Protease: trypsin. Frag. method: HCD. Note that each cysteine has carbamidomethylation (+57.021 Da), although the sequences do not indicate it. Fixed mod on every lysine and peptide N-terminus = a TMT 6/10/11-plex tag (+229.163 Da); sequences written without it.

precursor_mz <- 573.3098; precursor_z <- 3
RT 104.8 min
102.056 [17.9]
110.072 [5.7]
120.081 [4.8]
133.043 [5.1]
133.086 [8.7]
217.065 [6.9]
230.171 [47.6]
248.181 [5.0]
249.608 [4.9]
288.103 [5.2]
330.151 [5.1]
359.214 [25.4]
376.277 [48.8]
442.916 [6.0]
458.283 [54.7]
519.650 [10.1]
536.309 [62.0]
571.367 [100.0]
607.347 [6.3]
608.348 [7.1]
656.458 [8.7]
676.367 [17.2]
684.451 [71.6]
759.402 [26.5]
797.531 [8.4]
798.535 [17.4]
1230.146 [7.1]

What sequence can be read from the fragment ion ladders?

With a charge of 3+, the precursor at m/z 573.3098 amounts to 1716.908 Da as a neutral molecule.

y series, read from the C-terminus, beginning at water plus a proton (19.018):
y1 376.277: +357.259 = K(+229.16)
y2 536.309: +160.032 = C(+57.02)
y3 607.347: +71.038 = A
Mass difference, last y ion to MH+: 1110.57 = a stretch of undetermined residues

b fragments, read from the N-terminus, starting with one proton (1.007):
b1 359.214: +358.207 = E with the terminal +229.16
b2 458.283: +99.069 = V
b3 571.367: +113.084 = L/I
b4 684.451: +113.084 = L/I
b5 797.531: +113.080 = L/I

Between the cleavages of b 797.531 and y 607.347, by the precursor mass: 314.04 = a stretch of undetermined residues

Together the steps give EVLLL<314.04>ACK, with each open stretch written as its mass. L is written for L/I.

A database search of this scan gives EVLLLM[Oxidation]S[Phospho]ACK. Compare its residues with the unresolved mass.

The gap of 314.04 is M[Oxidation]S[Phospho], calculated 314.034.
Whole peptide: calculated 1716.896 Da, measured 1716.908.

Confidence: very strong, 99%
Fragment matches: 102.056 E immonium; 133.043 C(cam) immonium; 230.171 cleaved tag; 359.214 b1; 376.277 y1; 458.283 b2; 536.309 y2; 571.367 b3; 607.347 y3; 656.458 a4; 676.367 y4-H3PO4; 684.451 b4; 797.531 b5